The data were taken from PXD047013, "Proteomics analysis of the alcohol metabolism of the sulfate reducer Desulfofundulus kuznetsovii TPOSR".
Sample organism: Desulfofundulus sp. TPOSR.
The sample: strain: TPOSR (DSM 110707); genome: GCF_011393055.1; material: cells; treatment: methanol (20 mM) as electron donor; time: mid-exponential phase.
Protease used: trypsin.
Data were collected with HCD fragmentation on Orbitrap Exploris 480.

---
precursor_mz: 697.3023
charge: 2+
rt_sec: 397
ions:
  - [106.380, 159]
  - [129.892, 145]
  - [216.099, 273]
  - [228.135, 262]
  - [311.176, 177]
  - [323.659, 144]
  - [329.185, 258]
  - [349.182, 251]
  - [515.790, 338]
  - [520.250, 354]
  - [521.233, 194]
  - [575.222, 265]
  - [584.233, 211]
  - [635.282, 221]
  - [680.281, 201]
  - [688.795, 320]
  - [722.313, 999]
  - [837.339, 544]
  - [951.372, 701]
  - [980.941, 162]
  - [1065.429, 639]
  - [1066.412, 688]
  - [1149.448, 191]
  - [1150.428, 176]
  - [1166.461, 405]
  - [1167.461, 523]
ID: AGVTNNDSDGNSSR - almost certain
Error: +2.5 ppm
Intensity explained: 73%
From protein: Aldehyde ferredoxin oxidoreductase (GFC01_00320, A0A6N7IN37)
Residues: 169-182
Observed mass: 1392.590 Da
Specificity: one end was not made by the enzyme
Order taken from the database: A1-V3, G10-N11, S12-R14
Annotated peaks: {"internal TN": 216.10, "b3+": 228.14, "b4-H2O+": 311.18, "b4+": 329.19, "y3+": 349.18, "y5+": 520.25, "y11-NH3++": 575.22, "y6+": 635.28, "p-NH3++": 688.80, "y7+": 722.31, "y8+": 837.34, "y9+": 951.37, "y10+": 1065.43, "y11-NH3+": 1149.45, "y11+": 1166.46, "y11+ isotope": 1167.46}